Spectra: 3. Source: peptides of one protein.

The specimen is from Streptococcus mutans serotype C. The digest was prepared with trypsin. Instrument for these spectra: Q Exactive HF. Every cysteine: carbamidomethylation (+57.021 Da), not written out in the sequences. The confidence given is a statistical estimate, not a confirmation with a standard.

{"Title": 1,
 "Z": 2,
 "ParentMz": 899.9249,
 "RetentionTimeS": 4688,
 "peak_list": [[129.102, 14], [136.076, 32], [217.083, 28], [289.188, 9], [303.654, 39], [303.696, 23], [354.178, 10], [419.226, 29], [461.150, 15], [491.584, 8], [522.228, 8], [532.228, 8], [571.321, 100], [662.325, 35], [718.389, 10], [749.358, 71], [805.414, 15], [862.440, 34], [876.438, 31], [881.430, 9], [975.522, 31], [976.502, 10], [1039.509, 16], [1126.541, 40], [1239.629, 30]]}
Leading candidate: SEEDVLSYASFPQQAK
Assignment confidence: 0.99
Identified fragments:
mz,ion
571.321,y5
718.389,y6
805.414,y7
1039.509,y9
1126.541,y10
1239.629,y11
217.083,b2
461.150,b4
129.102,y1-18
354.178,int(PQQ)
136.076,imm. Y

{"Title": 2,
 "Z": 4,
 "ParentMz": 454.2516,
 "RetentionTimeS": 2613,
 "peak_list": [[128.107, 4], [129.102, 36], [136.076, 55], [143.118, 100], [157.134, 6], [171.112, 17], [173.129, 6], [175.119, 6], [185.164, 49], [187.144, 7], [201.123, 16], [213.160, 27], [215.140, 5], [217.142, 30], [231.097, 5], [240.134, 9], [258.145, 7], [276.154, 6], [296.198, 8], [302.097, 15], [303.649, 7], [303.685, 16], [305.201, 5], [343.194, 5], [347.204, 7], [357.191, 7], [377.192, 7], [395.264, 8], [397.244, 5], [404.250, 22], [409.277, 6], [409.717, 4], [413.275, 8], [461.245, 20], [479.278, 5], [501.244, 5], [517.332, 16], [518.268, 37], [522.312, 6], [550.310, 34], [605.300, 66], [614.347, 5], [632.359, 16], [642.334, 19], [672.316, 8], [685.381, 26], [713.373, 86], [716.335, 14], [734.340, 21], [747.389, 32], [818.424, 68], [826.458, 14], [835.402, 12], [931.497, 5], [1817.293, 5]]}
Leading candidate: GLYGRPPAAIADDIKEK
Assignment confidence: 0.99
Identified fragments:
mz,ion
276.154,y2
404.250,y3
517.332,y4
632.359,y5
747.389,y6
818.424,y7
409.717,y7^2
931.497,y8
171.112,b2
129.102,y1-18
258.145,y2-18
614.347,y5-18
143.118,a2
240.134,int(PAA)
302.097,int(ADD)
377.192,int(YGR)
136.076,imm. Y
Another precursor seems to contribute: LVVTITESGNTAR, charge 3, m/z 454.25; its peaks: y1 175.119, b2 213.160, y3 347.204, b4 413.275, y4 461.245, y5 518.268, y6 605.300, y7 734.340

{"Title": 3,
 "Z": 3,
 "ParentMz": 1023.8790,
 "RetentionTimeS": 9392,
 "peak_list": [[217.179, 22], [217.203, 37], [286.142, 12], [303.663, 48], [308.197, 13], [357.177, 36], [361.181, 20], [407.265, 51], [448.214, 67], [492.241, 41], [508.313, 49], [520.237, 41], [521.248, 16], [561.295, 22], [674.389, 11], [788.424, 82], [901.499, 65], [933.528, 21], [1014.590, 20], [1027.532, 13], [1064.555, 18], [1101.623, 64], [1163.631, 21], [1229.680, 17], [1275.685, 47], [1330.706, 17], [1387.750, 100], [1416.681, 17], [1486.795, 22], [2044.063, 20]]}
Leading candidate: ADLGYPPLVTPLSQMVGTQSLLNIISGER
Assignment confidence: 0.99
Identified fragments:
mz,ion
361.181,y3
448.214,y4
561.295,y5
674.389,y6
788.424,y7
901.499,y8
1014.590,y9
1101.623,y10
1229.680,y11
1330.706,y12
1387.750,y13
1486.795,y14
1275.685,y24^2
357.177,b4
520.237,b5
1027.532,b10
492.241,a5
308.197,int(PPL)
407.265,int(PPLV)
508.313,int(PPLVT)

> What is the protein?
Oxaloacetate decarboxylase subunit alpha (IGS65_003125, A0AAX1K426).

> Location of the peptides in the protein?
ADLGYPPLVTPLSQMVGTQSLLNIISGER (332-360), GLYGRPPAAIADDIKEK (374-390), SEEDVLSYASFPQQAK (423-438).

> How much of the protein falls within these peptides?
They cover 62 of 463 residues (13%).